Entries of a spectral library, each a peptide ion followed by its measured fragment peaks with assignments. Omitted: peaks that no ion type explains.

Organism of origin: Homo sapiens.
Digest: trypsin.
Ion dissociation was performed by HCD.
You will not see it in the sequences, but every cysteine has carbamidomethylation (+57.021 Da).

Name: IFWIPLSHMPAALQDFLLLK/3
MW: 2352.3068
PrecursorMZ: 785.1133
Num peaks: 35
110.072 85 imm. H
120.081 715 imm. F
129.102 76 y1-H2O
130.087 75 y1-NH3
147.113 94 y1
159.092 992 imm. W
183.150 102 IP-CO internal
187.144 79 y3^2+
201.124 68 LS internal
211.145 73 IP internal
225.099 110 SH internal
233.165 727 a2
260.198 175 y2
261.160 406 b2
269.108 117 HM internal
272.176 378 WI-CO internal
298.177 69 PLS internal
300.171 102 WI internal
334.155 216 FW internal
356.139 111 SHM internal
373.281 110 y3
435.236 173 PLSH internal
447.240 446 b3
566.276 430 PLSHM internal
633.434 148 y5
748.461 73 y6
876.519 106 y7
897.503 413 y16^2+
898.005 536 y16^2+ isotope
954.045 70 y17^2+
989.602 89 y8
1060.641 73 y9
1228.731 999 y11
1359.775 222 y12
1496.831 41 y13
Conf.: near certain

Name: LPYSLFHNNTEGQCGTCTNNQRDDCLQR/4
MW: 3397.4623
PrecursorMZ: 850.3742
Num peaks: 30
110.072 176 imm. H
136.076 188 imm. Y
175.119 329 y1
183.150 284 a2
186.087 96 GQ internal
211.144 253 b2
233.129 269 PY-CO internal
261.124 137 PY internal
576.292 287 y4
602.777 103 y9^2+
710.324 109 y11^2+
745.363 109 PYSLFH internal
790.337 279 y12^2+
840.863 208 y13^2+
869.372 908 y14^2+
893.365 168 y22^3+
940.881 160 y15-NH3^2+
942.389 174 y23^3+
949.389 999 y15^2+
1009.093 243 y25^3+
1013.416 156 y16^2+
1033.416 186 y17-NH3^2+
1041.927 732 y17^2+
1063.450 323 y26^3+
1097.941 100 y18-NH3^2+
1106.448 280 y18^2+
1156.975 146 y19^2+
1213.993 111 y20^2+
1271.013 184 y21^2+
1339.542 126 y22^2+
Conf.: near certain

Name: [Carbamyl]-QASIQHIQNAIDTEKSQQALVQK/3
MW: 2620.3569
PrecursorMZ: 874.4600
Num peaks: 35
185.129 79 AI internal
200.102 130 QA internal
223.155 91 HI-CO internal
226.082 78 b2-NH3
243.110 547 b2
244.166 92 y4^2+
251.150 126 HI internal
257.160 557 y2-H2O
258.145 999 y2-NH3
275.171 425 y2
312.129 604 b3-H2O
313.114 117 b3-NH3
330.141 289 b3
374.241 405 y3
425.214 392 b4-H2O
443.227 78 b4
487.323 141 y4
515.307 120 y9^2+
558.362 153 y5
691.315 78 b6-NH3
708.342 298 b6
821.425 124 b7
892.465 255 y16-NH3^2+
901.502 626 y8
949.483 129 b8
968.492 76 b17^2+
1026.043 143 y18^2+
1029.604 335 y9
1063.531 100 b9
1064.528 133 b9 isotope
1081.572 164 y19-NH3^2+
1117.546 124 b10-NH3
1134.562 275 b10
1362.663 123 b12
1374.721 281 y12
Conf.: near certain

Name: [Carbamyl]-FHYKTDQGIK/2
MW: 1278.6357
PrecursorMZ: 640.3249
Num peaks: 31
101.072 46 imm. Q
110.072 999 imm. H
120.081 199 imm. F
129.102 504 y1-H2O
130.086 324 y1-NH3
136.076 77 imm. Y
147.113 451 y1
163.087 50 a1
186.087 42 QG internal
242.186 46 y2-H2O
260.197 74 y2
273.134 115 HY-CO internal
292.164 53 YK internal
299.171 51 QGI internal
300.146 59 a2
301.129 145 HY internal
317.218 85 y3
328.140 520 b2
402.161 70 TDQG internal
427.266 99 y4-H2O
428.250 169 y4-NH3
445.276 221 y4
491.203 70 b3
508.237 58 YKTD internal
545.288 230 y9^2+
560.304 69 y5
643.343 63 y6-H2O
661.351 177 y6
789.447 271 y7
934.501 39 y8-H2O
952.509 381 y8
Conf.: near certain